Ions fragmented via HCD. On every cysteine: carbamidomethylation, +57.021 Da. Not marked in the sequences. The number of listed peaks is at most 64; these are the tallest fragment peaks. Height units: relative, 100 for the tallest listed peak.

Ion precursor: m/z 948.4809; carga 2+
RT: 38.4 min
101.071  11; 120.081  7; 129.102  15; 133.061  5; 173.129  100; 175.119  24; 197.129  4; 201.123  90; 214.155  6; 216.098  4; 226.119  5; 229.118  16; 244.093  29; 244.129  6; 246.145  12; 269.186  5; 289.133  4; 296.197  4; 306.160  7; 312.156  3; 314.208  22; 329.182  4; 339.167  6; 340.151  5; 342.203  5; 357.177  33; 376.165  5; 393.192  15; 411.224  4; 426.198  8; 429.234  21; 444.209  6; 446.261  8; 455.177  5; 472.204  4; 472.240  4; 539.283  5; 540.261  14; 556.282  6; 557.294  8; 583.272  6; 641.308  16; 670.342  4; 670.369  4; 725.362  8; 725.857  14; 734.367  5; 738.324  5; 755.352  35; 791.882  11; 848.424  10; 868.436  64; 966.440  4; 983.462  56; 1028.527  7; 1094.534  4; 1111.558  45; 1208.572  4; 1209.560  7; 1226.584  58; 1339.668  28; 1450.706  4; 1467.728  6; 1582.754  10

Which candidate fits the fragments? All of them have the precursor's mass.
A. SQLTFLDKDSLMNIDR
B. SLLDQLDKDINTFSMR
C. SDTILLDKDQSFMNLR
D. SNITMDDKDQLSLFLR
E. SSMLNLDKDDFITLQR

(B)
Compare the matched b and y ions: 4 for A, 23 for B, 1 for C, 1 for D and 1 for E.

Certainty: 99%
Matched peaks:
- imm Q, 101.071
- imm F, 120.081
- a2, 173.129
- y1, 175.119
- b2, 201.123
- internal NT, 216.098
- internal LD, 229.118
- internal DQ, 244.093
- internal DK, 244.129
- y2-NH3, 289.133
- b3-H2O, 296.197
- y2, 306.160
- b3, 314.208
- internal INT, 329.182
- internal LLD, 342.203
- internal LDQ, 357.177
- y3-NH3, 376.165
- y3, 393.192
- b4-H2O, 411.224
- b4, 429.234
- internal DINT, 444.209
- internal DQLD, 472.204
- internal LDKD, 472.240
- b5-H2O, 539.283
- y4, 540.261
- y9(2+), 556.282
- b5, 557.294
- y5, 641.308
- y11(2+), 670.342
- y12-H2O(2+), 725.362
- y12-NH3(2+), 725.857
- y12(2+), 734.367
- y6-NH3, 738.324
- y6, 755.352
- y13(2+), 791.882
- y14(2+), 848.424
- y7, 868.436
- y8-NH3, 966.440
- y8, 983.462
- b9, 1028.527
- y9-NH3, 1094.534
- y9, 1111.558
- y10-H2O, 1208.572
- y10-NH3, 1209.560
- y10, 1226.584
- y11, 1339.668
- y12-NH3, 1450.706
- y12, 1467.728
- y13, 1582.754